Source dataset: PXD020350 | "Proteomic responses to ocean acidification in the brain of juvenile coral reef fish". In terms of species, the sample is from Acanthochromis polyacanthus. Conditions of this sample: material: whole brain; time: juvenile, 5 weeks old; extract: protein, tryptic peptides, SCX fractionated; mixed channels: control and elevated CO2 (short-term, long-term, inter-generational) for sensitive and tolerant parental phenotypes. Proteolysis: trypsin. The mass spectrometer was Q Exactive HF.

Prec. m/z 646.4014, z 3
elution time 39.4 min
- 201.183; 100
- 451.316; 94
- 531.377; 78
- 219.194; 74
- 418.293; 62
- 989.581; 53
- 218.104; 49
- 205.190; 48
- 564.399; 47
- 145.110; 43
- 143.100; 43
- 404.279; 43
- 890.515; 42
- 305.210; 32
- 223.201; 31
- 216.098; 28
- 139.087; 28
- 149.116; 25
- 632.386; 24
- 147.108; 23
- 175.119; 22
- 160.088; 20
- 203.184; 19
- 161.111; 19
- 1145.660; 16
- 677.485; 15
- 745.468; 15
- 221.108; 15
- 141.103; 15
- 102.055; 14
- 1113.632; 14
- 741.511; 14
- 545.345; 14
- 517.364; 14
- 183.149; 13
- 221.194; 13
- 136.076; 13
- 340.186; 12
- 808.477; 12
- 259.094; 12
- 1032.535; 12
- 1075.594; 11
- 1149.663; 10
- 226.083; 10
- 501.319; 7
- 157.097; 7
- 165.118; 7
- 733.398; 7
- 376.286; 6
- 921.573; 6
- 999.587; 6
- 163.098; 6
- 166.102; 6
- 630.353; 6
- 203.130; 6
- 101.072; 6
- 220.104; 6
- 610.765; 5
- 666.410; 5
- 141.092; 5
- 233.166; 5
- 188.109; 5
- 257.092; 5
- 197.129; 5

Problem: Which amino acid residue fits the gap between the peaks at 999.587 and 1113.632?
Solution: With a residue mass of 114.043, asparagine (N) matches the gap of 114.045.

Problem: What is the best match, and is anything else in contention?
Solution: [iTRAQ8plex]-LLPIEENFLLK[iTRAQ8plex], very strong, 99%

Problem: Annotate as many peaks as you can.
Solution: 102.055 is imm E; 305.210 is cleaved tag; 340.186 is internal PIE; 418.293 is b1+; 451.316 is y1+; 531.377 is b2+; 564.399 is y2+; 677.485 is y3+; 741.511 is b4+; 921.573 is y5-NH3+; 999.587 is b6+; 1113.632 is b7+

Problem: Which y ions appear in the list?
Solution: y1, y2 and y3.

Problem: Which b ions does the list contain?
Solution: b1, b2, b4, b6 and b7.

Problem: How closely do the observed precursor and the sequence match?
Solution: The computed m/z is 646.4026; the error is therefore -1.8 ppm.

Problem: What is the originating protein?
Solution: Calbindin 2b (A0A3Q1GA60), residues 180 to 190.